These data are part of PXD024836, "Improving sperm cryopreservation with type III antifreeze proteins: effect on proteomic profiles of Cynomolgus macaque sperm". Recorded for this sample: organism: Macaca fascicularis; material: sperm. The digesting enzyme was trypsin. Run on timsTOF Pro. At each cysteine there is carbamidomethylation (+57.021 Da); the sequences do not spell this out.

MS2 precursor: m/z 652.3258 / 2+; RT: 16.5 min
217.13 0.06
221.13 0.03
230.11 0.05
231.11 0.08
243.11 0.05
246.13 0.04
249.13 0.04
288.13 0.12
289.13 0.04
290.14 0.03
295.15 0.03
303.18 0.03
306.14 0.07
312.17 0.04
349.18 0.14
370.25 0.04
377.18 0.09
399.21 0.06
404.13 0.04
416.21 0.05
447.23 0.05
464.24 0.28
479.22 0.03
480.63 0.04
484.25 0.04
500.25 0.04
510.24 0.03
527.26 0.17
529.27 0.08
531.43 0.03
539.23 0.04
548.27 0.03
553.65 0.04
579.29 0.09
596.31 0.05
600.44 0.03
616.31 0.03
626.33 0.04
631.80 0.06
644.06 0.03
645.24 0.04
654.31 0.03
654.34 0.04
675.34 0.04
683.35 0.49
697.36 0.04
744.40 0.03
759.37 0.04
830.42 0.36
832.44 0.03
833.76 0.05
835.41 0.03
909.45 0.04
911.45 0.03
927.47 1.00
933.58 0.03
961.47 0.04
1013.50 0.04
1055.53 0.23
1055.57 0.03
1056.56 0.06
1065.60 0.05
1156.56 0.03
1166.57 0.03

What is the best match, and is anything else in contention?
FTGAPFGVQSHR
Probability correct: 99%
Other candidates: nothing close

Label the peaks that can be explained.
a2 = 221.13; TGA internal = 230.11; b2-18 = 231.11; b3-18 = 288.13; y2-17 = 295.15; b3 = 306.14; y2 = 312.17; a4 = 349.18; b4 = 377.18; y3 = 399.21; y8^2+ = 464.24; y4-17 = 510.24; y4 = 527.26; y5 = 626.33; y6 = 683.35; b8-18 = 759.37; y7 = 830.42; y8-18 = 909.45; y8 = 927.47; y10 = 1055.53; y11 = 1156.56

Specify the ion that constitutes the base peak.
m/z 927.47 is labelled y8, which refers to the last 8 residues (PFGVQSHR), charge 1+.

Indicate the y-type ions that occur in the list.
y2, y3, y4, y5, y6, y7, y8, y10 and y11.

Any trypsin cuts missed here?
None present.